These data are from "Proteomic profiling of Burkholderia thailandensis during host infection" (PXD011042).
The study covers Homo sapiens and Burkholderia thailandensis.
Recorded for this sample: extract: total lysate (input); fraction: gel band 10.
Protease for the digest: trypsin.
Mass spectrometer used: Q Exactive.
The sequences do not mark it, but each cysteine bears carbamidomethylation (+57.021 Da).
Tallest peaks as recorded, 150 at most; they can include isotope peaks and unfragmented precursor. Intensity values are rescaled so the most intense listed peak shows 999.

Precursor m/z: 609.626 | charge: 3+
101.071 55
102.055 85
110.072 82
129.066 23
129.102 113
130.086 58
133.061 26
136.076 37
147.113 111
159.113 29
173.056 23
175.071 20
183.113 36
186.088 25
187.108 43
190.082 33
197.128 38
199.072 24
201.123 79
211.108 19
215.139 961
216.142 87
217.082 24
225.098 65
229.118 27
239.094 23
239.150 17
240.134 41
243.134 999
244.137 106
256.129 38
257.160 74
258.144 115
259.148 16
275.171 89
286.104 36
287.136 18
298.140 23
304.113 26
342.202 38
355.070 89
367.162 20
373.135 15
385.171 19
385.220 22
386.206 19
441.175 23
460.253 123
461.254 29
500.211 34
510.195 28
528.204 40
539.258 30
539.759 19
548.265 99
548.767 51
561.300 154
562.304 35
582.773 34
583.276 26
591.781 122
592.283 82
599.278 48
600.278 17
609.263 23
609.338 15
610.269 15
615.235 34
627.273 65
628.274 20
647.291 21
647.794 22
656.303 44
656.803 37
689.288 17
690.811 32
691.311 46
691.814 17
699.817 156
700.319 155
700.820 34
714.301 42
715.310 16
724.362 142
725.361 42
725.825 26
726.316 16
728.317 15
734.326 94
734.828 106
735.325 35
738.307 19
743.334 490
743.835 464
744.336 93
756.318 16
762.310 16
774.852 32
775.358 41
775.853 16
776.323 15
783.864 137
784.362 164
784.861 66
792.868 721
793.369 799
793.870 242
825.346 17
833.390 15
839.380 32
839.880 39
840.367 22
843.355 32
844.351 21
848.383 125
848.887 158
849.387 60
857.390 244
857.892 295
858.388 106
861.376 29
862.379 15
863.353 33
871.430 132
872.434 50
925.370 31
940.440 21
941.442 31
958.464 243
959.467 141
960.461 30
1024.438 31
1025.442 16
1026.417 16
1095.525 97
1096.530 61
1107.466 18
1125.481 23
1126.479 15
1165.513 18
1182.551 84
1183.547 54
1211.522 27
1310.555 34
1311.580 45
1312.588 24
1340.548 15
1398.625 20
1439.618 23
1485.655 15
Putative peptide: IEVSSESHSFYTGQQK, high
Modifications: none | Elemental formula: C79H119N21O29 | Explained intensity: 86% | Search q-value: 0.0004 | Precursor neutral mass: 1825.856 Da | Stretches of unproven order: G13-Q14
Annotation:
mz,ion
101.071,Q immonium
102.055,E immonium
110.072,H immonium
129.102,y1-H2O
130.086,y1-NH3
136.076,Y immonium
147.113,y1
159.113,int. VS-CO
175.071,int. SS
186.088,int. GQ
187.108,int. VS
199.072,int. SE-H2O
201.123,int. EV-CO
211.108,int. EV-H2O
215.139,a2
216.142,a2 isotope
217.082,int. SE
225.098,int. SH
229.118,int. EV
243.134,b2
244.137,b2 isotope
257.160,y2-H2O
258.144,y2-NH3
259.148,y2-NH3 isotope
275.171,y2
286.104,int. SSE-H2O
287.136,int. TGQ
304.113,int. SSE
342.202,b3
385.220,y3-H2O
386.206,y3-NH3
441.175,int. SESH
460.253,y4
461.254,y4 isotope
539.258,y9-H2O++
539.759,y9-H2O++ isotope
548.265,y9++
548.767,y9++ isotope
561.300,y5
562.304,y5 isotope
582.773,y10-H2O++
583.276,y10-H2O++ isotope
591.781,y10++
592.283,y10++ isotope
647.291,y11-H2O++
647.794,y11-NH3++
656.303,y11++
656.803,y11++ isotope
690.811,y12-H2O++
691.311,y12-NH3++
691.814,y12-NH3++ isotope
699.817,y12++
700.319,y12++ isotope
700.820,y12++ 2nd isotope
724.362,y6
725.361,y6 isotope
734.326,y13-H2O++
734.828,y13-NH3++
735.325,y13-NH3++ isotope
743.334,y13++
743.835,y13++ isotope
744.336,y13++ 2nd isotope
783.864,y14-H2O++
784.362,y14-NH3++
784.861,y14-NH3++ isotope
792.868,y14++
793.369,y14++ isotope
793.870,y14++ 2nd isotope
848.383,y15-H2O++
848.887,y15-H2O++ isotope
849.387,y15-H2O++ 2nd isotope
857.390,y15++
857.892,y15++ isotope
858.388,y15++ 2nd isotope
871.430,y7
872.434,y7 isotope
941.442,y8-NH3
958.464,y8
959.467,y8 isotope
1095.525,y9
1096.530,y9 isotope
1182.551,y10
1183.547,y10 isotope
1398.625,y12
1485.655,y13